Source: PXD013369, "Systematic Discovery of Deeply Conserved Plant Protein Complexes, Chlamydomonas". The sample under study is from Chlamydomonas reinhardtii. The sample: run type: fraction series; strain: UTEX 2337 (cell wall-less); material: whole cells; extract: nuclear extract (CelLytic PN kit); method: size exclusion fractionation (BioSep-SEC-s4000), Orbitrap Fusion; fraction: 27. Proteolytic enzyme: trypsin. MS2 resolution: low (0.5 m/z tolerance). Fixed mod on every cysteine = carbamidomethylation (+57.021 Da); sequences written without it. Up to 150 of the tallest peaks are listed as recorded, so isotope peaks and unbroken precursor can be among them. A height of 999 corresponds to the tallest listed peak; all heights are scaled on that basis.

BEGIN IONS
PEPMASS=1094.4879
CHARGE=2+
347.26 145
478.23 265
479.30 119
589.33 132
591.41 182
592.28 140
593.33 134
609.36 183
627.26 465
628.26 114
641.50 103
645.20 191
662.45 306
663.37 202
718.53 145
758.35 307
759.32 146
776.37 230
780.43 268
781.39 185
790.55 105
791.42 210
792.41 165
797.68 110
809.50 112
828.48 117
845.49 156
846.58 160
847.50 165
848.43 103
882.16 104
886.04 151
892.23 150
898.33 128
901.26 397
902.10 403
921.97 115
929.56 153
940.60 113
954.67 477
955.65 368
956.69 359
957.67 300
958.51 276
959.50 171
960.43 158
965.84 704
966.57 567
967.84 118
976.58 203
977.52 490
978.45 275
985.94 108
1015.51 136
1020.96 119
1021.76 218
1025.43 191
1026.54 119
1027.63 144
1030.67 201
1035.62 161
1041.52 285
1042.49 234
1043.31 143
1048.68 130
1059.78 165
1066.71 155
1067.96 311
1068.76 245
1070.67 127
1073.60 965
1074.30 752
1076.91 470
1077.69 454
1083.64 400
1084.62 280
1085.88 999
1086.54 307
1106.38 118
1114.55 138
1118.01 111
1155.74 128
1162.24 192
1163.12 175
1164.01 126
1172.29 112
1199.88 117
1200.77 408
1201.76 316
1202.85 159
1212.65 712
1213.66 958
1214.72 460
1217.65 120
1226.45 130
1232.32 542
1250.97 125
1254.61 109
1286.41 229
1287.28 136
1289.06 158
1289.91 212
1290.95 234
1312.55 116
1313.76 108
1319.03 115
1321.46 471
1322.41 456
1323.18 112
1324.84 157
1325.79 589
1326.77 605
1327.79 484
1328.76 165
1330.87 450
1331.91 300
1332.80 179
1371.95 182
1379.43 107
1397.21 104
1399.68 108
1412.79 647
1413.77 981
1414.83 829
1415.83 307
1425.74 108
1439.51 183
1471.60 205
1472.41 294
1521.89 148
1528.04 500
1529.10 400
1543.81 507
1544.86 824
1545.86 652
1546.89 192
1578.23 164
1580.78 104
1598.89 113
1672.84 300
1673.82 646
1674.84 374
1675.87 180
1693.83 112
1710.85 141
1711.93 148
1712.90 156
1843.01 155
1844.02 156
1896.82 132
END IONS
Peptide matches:
  EEEKEMSLEEYEALMAEK (near certain, 99%)
Mods: none
Molecular formula: C92H146N20O37S2
Calculated monoisotopic mass: 2186.9599 Da
Precursor error: +0.6 ppm
Bonds covered: 14 of 17
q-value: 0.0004
Protein: Hyaluronan/mRNA-binding protein domain-containing protein (CHLRE_09g393358v5, A8J087)
Peak assignments:
1085.88  precursor-H2O 2+
1212.65  y10
965.84  y16 2+
1412.79  y12
1326.77  y11 isotope
1325.79  y11
1543.81  y13
954.67  y8
1083.64  y9
901.26  y15 2+
955.65  y8 isotope
758.35  b6-H2O
662.45  y6
1672.84  y14
1084.62  y9 isotope
478.23  y4
776.37  b6
791.42  y7
976.58  b8
591.41  y5
845.49  b7-H2O
1711.93  b14 isotope
347.26  y3
1710.85  b14
1693.83  b14-NH3
1580.78  b13-NH3